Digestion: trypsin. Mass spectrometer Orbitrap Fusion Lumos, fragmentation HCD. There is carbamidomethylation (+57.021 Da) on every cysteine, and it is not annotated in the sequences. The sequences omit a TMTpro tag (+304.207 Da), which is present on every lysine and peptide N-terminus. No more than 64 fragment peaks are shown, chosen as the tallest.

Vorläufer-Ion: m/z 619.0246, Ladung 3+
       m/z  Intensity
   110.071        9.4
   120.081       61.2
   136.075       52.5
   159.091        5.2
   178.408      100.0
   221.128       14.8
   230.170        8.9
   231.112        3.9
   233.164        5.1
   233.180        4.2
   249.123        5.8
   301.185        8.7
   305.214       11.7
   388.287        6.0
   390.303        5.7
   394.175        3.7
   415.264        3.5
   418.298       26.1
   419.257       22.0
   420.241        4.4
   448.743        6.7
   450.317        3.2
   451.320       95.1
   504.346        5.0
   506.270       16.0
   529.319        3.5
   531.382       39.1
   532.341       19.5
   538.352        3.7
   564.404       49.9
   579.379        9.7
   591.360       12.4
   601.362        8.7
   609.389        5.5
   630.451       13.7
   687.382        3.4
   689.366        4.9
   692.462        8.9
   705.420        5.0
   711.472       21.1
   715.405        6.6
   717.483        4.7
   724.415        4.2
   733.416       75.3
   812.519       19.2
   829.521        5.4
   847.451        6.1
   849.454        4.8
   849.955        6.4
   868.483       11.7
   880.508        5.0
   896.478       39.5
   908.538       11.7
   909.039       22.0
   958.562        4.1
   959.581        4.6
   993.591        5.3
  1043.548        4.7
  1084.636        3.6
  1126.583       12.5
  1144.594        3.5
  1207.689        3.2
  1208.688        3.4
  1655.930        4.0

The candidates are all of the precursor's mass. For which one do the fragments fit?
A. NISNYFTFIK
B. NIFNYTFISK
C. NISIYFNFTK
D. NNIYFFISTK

Select A (NISNYFTFIK).

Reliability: 0.99
Assigned peaks: {"y1": 451.320, "b4": 733.416, "F immonium": 120.081, "Y immonium": 136.075, "y2": 564.404, "b5": 896.478, "b1": 419.257, "y3": 711.472, "b2": 532.341, "y4": 812.519, "FT-CO internal": 221.128, "b7-H2O": 1126.583, "cleaved tag": 305.214, "a5": 868.483, "b3-H2O": 601.362, "b4-H2O": 715.405, "FT internal": 249.123, "a2": 504.346, "a4": 705.420, "b6": 1043.548, "y5": 959.581, "FT-H2O internal": 231.112, "b7": 1144.594}